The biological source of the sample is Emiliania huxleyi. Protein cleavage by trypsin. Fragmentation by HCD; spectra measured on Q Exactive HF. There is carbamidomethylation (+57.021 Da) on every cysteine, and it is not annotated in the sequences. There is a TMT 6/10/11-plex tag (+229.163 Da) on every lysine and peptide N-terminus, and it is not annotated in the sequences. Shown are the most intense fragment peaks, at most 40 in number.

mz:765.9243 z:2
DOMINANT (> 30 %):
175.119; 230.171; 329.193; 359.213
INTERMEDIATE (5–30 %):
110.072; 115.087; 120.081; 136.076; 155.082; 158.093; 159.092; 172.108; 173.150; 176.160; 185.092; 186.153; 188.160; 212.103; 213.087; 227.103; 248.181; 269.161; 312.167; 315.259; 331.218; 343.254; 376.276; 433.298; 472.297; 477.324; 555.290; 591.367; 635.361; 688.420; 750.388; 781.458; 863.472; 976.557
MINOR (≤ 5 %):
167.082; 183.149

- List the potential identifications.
  ELYDLLPEPGR
Reliability: very high, 99%
Could also be: none in contention

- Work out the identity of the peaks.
  imm(Y) = 136.076, int PG = 155.082, y1-NH3 = 158.093, y1 = 175.119, int PE = 227.103, cleaved tag = 230.171, y3-NH3 = 312.167, y3 = 329.193, a1 = 331.218, b1 = 359.213, b2 = 472.297, y5 = 555.290, b3 = 635.361, b4 = 750.388, y7 = 781.458, b5 = 863.472, b6 = 976.557

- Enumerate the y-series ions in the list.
  y1, y3, y5 and y7.

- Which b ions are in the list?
  b1, b2, b3, b4, b5 and b6.

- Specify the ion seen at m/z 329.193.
  At m/z 329.193 the ion is y3, which denotes the last 3 residues (PGR), charge 1+.